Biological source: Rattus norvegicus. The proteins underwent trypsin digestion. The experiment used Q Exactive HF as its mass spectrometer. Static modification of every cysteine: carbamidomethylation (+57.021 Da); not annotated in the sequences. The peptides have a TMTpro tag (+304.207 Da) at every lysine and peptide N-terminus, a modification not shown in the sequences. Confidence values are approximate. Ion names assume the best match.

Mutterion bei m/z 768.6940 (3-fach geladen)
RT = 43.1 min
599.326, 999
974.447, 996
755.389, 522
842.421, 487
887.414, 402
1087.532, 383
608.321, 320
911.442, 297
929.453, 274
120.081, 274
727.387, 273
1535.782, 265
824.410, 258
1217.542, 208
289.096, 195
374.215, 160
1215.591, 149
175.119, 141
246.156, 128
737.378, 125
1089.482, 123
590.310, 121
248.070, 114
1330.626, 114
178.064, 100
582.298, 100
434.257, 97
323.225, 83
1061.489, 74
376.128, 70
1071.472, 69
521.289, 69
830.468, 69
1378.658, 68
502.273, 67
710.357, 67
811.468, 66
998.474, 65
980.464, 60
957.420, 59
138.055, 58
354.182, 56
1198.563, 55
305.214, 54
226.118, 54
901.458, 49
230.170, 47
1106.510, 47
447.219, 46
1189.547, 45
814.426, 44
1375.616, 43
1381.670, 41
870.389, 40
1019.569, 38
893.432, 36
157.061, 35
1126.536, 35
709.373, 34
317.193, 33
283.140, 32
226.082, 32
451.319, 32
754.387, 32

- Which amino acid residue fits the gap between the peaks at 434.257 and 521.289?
  Delta = 87.032; match: serine (S) (residue mass 87.032).

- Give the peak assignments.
  y1+ 175.119; y2+ 246.156; y3+ 317.193; y4+ 374.215; y5+ 502.273; y6+ 599.326; y7+ 727.387; y8+ 887.414; y9+ 974.447; y10+ 1087.532; y11+ 1215.591; y12+ 1375.616; b1+ 434.257; b2+ 521.289; b3+ 608.321; b4+ 755.389; b5+ 842.421; b6+ 929.453; b7+ 1089.482; b8+ 1217.542; b9+ 1330.626; y6-NH3+ 582.298; y7-NH3+ 710.357; y8-NH3+ 870.389; y9-NH3+ 957.420; y11-NH3+ 1198.563; b3-H2O+ 590.310; b4-H2O+ 737.378; b5-H2O+ 824.410; b6-H2O+ 911.442; b7-H2O+ 1071.472; a5+ 814.426; a6+ 901.458; a7+ 1061.489; a8+ 1189.547; int. QP 226.118; int. SC 248.070; int. PQG 283.140; int. CQ 289.096; int. SCQ 376.128; immonium F 120.081; tag ion 305.214

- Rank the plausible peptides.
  {"ESSFSSCQLSCQPQGAAR": 0.99}

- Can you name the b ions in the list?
  b1, b2, b3, b4, b5, b6, b7, b8 and b9.

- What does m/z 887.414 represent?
  At m/z 887.414: y8+, corresponding to the last 8 residues (CQPQGAAR), charge 1+.

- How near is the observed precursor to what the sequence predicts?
  We calculate m/z 768.6938, so the error is +0.3 ppm.

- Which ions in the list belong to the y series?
  y1, y2, y3, y4, y5, y6, y7, y8, y9, y10, y11 and y12.